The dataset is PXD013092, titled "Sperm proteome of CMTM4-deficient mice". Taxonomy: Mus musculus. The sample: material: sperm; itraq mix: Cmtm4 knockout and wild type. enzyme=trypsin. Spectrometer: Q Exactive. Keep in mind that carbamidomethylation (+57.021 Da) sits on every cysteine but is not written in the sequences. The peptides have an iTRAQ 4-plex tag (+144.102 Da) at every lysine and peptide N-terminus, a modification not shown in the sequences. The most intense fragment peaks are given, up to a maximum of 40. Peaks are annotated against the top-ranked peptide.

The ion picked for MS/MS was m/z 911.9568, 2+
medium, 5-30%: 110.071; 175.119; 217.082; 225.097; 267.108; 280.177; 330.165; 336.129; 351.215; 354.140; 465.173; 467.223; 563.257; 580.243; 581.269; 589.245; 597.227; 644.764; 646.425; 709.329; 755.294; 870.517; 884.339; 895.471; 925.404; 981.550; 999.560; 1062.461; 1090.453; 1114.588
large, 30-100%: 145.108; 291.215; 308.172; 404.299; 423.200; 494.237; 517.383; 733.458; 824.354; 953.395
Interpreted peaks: 291.22 [y1] | 423.20 [b2] | 404.30 [y2] | 824.35 [b6] | 145.11 [whole tag] | 308.17 [b1] | 953.40 [b7] | 494.24 [b3] | 733.46 [y5] | 517.38 [y3] | 110.07 [Imm-H] | 563.26 [b4-H2O] | 581.27 [b4] | 870.52 [y6] | 646.43 [y4] | 709.33 [b5] | 354.14 [internal-EHS] | 267.11 [internal-EH] | 999.56 [y7] | 225.10 [internal-HS] | 280.18 [a1] | 1090.45 [b8] | 1062.46 [a8] | 925.40 [a7] | 217.08 [internal-SE] | 330.17 [internal-SEL] | 981.55 [y7-H2O] | 580.24 [b9-H2O++] | 467.22 [internal-HSEL] | 1114.59 [y8] | 589.25 [b9++] | 336.13 [internal-EHS-H2O] | 644.76 [b10-H2O++]
Top hit: YDASQDEHSELLK
Reliability: 0.99
Formula: C73[13C]6H123N19[15N]2O28 | Mass error: +0.1 ppm | Intensity explained: 92% | Organism: Mus musculus | Precursor neutral mass: 1821.899 Da